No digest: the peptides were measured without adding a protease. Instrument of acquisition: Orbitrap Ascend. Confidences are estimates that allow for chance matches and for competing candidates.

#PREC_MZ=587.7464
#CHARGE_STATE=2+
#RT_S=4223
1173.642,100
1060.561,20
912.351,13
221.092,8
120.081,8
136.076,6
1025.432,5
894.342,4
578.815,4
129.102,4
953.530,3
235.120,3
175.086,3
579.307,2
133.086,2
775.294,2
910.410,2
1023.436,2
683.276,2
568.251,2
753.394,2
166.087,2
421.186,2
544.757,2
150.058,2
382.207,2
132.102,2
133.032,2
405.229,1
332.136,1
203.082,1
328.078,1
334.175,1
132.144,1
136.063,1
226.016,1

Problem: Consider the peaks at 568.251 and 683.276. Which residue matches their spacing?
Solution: The gap is 115.025, which matches aspartate (D), residue mass 115.027.

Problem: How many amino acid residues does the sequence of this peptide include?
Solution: Its length is 10 residues.

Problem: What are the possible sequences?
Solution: HPDAFDNDLM
Certainty: 99%

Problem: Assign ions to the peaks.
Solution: 912.351 b8, 120.081 Imm-F, 1025.432 b9, 894.342 b8-H2O, 235.120 b2, 683.276 b6, 568.251 b5, 421.186 b4, 150.058 y1, 332.136 b3-H2O